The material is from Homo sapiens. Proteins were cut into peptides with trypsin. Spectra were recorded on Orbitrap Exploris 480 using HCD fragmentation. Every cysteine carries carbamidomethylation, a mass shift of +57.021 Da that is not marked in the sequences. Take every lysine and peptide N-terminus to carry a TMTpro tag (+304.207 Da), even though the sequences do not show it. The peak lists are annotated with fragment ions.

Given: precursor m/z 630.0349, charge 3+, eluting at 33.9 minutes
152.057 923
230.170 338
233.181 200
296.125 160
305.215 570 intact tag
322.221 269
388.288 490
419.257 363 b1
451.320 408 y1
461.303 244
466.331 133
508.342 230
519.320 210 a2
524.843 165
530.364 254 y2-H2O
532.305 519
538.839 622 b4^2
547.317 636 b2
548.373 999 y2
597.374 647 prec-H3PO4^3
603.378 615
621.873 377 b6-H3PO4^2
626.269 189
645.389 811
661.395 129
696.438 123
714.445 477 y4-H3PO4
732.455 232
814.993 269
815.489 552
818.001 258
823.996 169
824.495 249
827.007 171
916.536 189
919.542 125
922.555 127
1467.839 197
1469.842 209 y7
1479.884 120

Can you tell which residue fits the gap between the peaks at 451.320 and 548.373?
Taking the difference yields 97.053, in agreement with proline (P), residue mass 97.053.

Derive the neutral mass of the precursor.
1887.083 Da, which is the difference m/z − 1.00728 multiplied by 3.

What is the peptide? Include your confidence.
NQPKPS[Phospho]PK (99%)

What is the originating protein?
Alpha-2-macroglobulin receptor-associated protein (LRPAP1, P30533), residues 40 to 47.

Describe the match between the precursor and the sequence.
Calc. m/z 630.0340, error +1.5 ppm.

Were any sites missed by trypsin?
Missed cleavages: none.

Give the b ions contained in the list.
b1, b2 and b4.